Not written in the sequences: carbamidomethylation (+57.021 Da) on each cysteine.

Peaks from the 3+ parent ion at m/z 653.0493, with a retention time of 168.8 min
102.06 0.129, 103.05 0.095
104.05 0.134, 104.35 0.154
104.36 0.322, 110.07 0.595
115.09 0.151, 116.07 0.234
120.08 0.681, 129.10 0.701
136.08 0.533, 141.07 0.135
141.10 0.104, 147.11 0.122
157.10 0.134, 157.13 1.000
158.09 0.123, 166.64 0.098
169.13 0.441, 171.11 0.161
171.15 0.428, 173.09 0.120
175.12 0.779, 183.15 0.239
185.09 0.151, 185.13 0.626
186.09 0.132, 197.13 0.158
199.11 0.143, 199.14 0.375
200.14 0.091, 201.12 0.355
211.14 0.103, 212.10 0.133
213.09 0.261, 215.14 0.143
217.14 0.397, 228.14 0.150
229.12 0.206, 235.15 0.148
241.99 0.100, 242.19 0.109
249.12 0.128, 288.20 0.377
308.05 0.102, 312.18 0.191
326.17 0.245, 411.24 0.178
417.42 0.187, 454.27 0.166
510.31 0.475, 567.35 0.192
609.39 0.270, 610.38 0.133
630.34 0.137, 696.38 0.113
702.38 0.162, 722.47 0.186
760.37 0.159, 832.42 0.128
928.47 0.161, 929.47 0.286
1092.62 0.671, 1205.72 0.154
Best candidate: ALNPDLKLPSADIVVVHR (0.99)
Mods: none; Formula: C88H149N25O25; Theoretical neutral mass: 1956.1156 Da; Precursor mass error: +5.3 ppm; Matched intensity: 36%; Bonds covered: 9 of 17; Source protein: Phosphate-binding protein PstS (pstS, A0ABR4RAZ4); Position in protein: 141-158; Species: Bordetella bronchiseptica; Residues the ladder does not order: A1-L2, N3-K7, P9-D12
Peak assignments:
175.12	y1
312.18	y2
411.24	y3
510.31	y4
609.39	y5
722.47	y6
1092.62	y10
1205.72	y11
185.13	b2
158.09	y1-NH3
157.13	a2
326.17	int. PDL
454.27	int. PDLK
567.35	int. PDLKL
110.07	Imm-H

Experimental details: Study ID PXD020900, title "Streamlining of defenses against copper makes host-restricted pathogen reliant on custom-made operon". Organism of origin: Bordetella bronchiseptica. Sample details: material: cells; medium: Stainer-Scholte medium. Proteins were digested with trypsin. Tandem mass spectra were obtained on Q Exactive.